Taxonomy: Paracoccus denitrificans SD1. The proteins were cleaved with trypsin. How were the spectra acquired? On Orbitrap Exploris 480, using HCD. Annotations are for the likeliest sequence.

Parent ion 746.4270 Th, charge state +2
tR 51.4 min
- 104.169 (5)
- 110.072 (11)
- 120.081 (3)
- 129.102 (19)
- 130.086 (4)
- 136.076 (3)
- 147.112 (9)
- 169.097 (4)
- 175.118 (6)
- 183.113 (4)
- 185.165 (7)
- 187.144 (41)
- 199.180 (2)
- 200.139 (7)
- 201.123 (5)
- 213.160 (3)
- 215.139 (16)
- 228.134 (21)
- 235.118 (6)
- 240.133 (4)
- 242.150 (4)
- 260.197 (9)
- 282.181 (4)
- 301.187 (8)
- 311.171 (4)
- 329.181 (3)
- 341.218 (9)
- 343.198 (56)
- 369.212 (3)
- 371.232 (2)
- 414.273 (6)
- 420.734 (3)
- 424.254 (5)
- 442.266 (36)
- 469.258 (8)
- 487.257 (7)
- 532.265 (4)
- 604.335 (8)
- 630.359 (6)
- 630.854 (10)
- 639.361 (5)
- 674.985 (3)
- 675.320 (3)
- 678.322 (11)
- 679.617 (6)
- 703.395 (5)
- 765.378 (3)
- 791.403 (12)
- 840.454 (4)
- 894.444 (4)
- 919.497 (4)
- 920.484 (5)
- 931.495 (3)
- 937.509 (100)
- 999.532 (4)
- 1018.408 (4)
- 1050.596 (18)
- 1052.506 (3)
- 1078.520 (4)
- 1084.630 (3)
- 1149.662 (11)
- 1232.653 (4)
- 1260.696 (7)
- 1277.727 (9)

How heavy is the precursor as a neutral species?
(m/z − 1.00728) × 2 = 1490.839 Da.

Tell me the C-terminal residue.
K, that is, lysine.

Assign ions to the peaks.
y1 +K = 147.112 | y2 +I = 260.197 | y5 +TNE = 604.335 | y6 +V = 703.395 | y7 +H = 840.454 | y7 2+ = 420.734 | y8 +P = 937.509 | y8 2+ = 469.258 | y9 +I = 1050.596 | y10 +V = 1149.662 | y11 +Q = 1277.727 | y11 2+ = 639.361 | b2 +TI = 215.139 | b3 +Q = 343.198 | b4 +V = 442.266 | b11 = 1232.653 | y1-H2O = 129.102 | y1-NH3 = 130.086 | y3-H2O = 371.232 | y8-H2O = 919.497 | y8-NH3 = 920.484 | y11-NH3 = 1260.696 | y11-H2O 2+ = 630.359 | y11-NH3 2+ = 630.854 | b4-H2O = 424.254 | a2 = 187.144 | a4 = 414.273 | int(VT-H2O) = 183.113 | int(VI-CO) = 185.165 | int(QV-CO) = 200.139 | int(VT) = 201.123 | int(VI) = 213.160 | int(QV) = 228.134 | int(PH) = 235.118 | int(IQ) = 242.150 | int(IQV) = 341.218 | int(PHVTNE) = 678.322 | immonium H = 110.072

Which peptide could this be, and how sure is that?
TIQVIPHVTNEIK (very strong)

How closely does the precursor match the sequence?
Theoretical m/z = 746.4301, thus error = -4.2 ppm.

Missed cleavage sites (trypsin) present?
It has none.